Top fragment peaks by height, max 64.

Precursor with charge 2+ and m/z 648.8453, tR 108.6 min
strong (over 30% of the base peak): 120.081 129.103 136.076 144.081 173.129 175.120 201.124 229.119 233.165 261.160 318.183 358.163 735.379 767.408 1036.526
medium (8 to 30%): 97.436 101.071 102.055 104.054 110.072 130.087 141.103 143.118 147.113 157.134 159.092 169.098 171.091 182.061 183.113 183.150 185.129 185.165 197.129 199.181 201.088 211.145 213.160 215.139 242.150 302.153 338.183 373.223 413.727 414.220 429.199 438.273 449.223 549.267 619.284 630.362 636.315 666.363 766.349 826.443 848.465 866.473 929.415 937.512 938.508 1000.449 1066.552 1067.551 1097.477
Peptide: FIGMIVSPYNR (confidence 99%)
Modified residues: none
Formula: C60H93N15O15S
Calculated mass: 1295.6696 Da
Precursor mass error: +4.9 ppm
Explained intensity: 33%
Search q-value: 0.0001
Source protein: Deubiquitinase MYSM1 (Mysm1, Q69Z66)
Species: Mus musculus
Stretches of unproven order: F1-I2, S7-N10
Identified fragments: 120.08 is Imm-F; 233.17 is a2; 1036.53 is y9; 735.38 is y6; 175.12 is y1; 261.16 is b2; 318.18 is b3; 136.08 is Imm-Y; 636.32 is y5; 848.47 is y7; 302.15 is internal IGM; 619.28 is y5-NH3; 104.05 is Imm-M; 449.22 is b4

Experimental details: Species sampled: Mus musculus. The study asks how L-2-hydroxyglutarate made by the testis-specific lactate dehydrogenase C affects centromeres and heterochromatin during male meiosis. This dataset compares whole-cell proteomes of FACS-sorted leptotene/zygotene cells with pachytene/diplotene/diakinesis germ cells from reporter mouse testes, with five to six replicates per stage. Protease for the digest: trypsin. The fragmentation method was HCD, and the measurements were made on Q Exactive Plus.